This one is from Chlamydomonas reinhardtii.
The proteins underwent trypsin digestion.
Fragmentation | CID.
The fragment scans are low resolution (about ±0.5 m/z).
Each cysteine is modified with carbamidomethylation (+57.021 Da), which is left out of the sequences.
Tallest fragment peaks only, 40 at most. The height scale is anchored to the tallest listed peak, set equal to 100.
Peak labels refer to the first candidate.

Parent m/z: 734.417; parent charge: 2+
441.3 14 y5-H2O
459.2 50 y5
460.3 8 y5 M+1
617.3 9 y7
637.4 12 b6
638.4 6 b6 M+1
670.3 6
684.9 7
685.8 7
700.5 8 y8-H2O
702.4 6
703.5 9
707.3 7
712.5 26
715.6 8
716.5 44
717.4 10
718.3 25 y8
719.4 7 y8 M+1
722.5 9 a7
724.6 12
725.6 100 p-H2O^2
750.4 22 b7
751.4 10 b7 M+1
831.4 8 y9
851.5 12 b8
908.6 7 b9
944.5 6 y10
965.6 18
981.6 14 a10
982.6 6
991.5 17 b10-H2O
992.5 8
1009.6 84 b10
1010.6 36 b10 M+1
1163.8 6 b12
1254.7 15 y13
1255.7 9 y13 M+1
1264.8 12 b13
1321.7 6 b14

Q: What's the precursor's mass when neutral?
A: From (m/z − 1.00728) × 2 we get 1466.819 Da.

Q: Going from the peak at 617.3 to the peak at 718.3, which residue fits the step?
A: Between the peaks lies a gap of 101.0, matching threonine (T), for which the residue mass is 101.0.

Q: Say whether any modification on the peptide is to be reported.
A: No modification to report.

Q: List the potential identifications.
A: GRPNVLITGTPGTGK [99%]

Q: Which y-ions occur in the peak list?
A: y5, y7, y8, y9, y10 and y13.

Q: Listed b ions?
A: b6, b7, b8, b9, b10, b12, b13 and b14.

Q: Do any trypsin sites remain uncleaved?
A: Zero missed sites.